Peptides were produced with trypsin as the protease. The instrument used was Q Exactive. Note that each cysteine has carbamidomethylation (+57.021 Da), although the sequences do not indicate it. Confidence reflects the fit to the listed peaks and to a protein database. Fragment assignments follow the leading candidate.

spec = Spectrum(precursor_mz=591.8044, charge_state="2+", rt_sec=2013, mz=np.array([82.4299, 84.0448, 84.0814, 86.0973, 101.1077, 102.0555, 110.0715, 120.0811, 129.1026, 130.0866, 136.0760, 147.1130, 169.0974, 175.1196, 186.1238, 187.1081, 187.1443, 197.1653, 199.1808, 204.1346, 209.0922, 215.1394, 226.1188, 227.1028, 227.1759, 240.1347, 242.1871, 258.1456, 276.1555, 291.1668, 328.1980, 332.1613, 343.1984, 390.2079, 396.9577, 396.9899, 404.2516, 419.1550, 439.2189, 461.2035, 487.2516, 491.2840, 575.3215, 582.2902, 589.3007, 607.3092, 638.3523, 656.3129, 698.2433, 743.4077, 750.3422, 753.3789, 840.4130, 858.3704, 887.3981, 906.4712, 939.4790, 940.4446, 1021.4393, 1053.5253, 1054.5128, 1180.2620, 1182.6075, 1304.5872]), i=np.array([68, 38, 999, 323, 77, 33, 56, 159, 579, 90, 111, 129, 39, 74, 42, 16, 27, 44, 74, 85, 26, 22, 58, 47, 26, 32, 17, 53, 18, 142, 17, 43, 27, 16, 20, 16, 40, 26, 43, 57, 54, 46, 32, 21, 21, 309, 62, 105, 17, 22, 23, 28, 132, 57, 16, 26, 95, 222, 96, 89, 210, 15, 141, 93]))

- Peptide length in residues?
  11 residues.

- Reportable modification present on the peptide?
  None.

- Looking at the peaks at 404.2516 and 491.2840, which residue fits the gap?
  That is a gap of 87.0324, so it matches serine (S) (residue mass 87.0320).

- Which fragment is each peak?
  - y1 +K, 147.1130
- y2 +G, 204.1346
- y3 +S, 291.1668
- y4 +L, 404.2516
- y5 +S, 491.2840
- y6 +F, 638.3523
- y7 +D, 753.3789
- y8 +S, 840.4130
- y9 +V, 939.4790
- y10 +D, 1054.5128
- b3 +KDV, 343.1984
- y1-H2O, 129.1026
- y1-NH3, 130.0866
- y2-H2O, 186.1238
- y2-NH3, 187.1081
- b2-H2O, 226.1188
- b2-NH3, 227.1028
- a1, 101.1077
- p, 1182.6075
- int LSG-H2O, 240.1347
- int LSG, 258.1456
- K-NH3 immonium, 84.0814
- L/I immonium, 86.0973
- F immonium, 120.0811

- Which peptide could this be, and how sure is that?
  KDVSDFSLSGK - 99%
Likely interfering peptide: KLGFEPAYEK (2+), giving b2 242.1871, y2 276.1555, y3 439.2189, b5 575.3215, y5 607.3092, b7 743.4077, b8 906.4712, y8 940.4446, y9 1053.5253